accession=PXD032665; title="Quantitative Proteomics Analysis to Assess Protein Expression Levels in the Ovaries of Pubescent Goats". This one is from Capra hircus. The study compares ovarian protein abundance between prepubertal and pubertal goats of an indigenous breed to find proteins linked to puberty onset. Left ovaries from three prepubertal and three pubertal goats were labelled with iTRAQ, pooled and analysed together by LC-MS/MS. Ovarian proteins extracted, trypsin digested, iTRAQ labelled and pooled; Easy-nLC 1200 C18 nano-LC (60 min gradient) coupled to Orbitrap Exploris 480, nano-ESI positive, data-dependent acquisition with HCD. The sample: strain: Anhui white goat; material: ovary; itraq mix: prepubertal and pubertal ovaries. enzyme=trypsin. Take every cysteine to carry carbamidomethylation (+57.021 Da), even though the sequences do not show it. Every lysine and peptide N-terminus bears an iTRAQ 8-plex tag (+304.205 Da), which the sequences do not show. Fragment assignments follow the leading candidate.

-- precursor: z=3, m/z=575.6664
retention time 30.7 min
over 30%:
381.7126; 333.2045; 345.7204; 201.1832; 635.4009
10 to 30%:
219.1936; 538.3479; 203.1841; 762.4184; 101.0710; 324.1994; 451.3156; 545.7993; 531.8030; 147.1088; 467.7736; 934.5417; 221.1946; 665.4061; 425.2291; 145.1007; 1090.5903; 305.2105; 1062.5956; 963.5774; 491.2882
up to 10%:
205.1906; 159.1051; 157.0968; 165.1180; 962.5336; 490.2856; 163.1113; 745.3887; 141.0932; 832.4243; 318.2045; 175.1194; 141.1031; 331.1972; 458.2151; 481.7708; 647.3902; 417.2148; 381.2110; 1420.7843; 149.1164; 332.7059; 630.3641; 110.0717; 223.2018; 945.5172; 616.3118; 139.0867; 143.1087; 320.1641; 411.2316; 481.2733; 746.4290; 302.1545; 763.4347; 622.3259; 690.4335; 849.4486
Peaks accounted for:
  451.3156 y1+ +K
  538.3479 y2+ +S
  635.4009 y3+ +P
  318.2045 y3++
  963.5774 y6+ +SLQ
  491.2882 b1+ +W
  647.3902 b2+ +R
  324.1994 b2++
  762.4184 b3+ +N(deam)
  381.7126 b3++
  849.4486 b4+ +S
  425.2291 b4++
  962.5336 b5+ +L
  481.7708 b5++
  1090.5903 b6+ +Q
  545.7993 b6++
  746.4290 y4-NH3+
  630.3641 b2-NH3+
  745.3887 b3-NH3+
  832.4243 b4-NH3+
  934.5417 a5+
  1062.5956 a6+
  101.0710 imm(Q)
  305.2105 whole tag
Candidates:
- WRN(deam)SLQPSK (99%)
PTMs: deamidation on N3 | Molecular formula: C63[13C]14H125N21[15N]2O21 | Theoretical neutral mass: 1723.9831 Da | Precursor mass error: -3.3 ppm | Cleavages seen: 8 of 8 | Taxon: Capra hircus | Order taken from the database: none